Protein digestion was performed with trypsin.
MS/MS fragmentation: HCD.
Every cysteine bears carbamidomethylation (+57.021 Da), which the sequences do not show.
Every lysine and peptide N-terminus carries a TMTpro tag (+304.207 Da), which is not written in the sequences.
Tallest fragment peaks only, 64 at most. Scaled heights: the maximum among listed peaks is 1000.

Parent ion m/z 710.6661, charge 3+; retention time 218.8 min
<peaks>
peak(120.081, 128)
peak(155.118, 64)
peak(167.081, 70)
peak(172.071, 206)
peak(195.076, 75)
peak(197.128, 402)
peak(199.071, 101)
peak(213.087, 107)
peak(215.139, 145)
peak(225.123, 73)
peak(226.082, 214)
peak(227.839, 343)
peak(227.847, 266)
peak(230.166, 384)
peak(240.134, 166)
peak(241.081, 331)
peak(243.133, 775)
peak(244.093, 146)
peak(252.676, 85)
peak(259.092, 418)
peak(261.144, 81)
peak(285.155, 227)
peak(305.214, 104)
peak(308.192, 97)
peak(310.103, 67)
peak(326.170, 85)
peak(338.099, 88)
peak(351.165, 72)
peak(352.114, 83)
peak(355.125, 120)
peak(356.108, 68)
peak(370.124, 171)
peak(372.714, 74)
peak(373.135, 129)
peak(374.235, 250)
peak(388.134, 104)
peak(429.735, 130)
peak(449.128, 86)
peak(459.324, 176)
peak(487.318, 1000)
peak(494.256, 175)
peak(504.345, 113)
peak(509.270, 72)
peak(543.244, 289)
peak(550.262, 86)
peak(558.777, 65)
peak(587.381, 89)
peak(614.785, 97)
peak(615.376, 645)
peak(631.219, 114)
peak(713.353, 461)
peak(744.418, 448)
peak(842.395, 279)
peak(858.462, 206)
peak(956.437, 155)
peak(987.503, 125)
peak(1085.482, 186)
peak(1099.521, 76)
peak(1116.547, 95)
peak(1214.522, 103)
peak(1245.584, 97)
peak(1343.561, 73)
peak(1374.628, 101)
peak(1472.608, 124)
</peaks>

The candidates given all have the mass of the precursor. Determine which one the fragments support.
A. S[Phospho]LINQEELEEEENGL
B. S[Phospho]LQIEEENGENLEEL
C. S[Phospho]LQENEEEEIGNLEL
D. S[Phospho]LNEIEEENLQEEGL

C

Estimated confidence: 98%
Peaks accounted for: y2 261.144, b3 713.353, b4 842.395, b5 956.437, b6 1085.482, b7 1214.522, b8 1343.561, b9 1472.608, y2-18 243.133, b2-98 487.318, b3-98 615.376, b4-98 744.418, b5-98 858.462, b6-98 987.503, b7-98 1116.547, b8-98 1245.584, b9-98 1374.628, internal GN 172.071, internal EN-18 226.082, internal EE-18 241.081, internal EN 244.093, internal EE 259.092, internal IGN 285.155, internal ENE-18 355.125, internal EEE-18 370.124, internal ENE 373.135, internal EEE 388.134, tag ion 305.214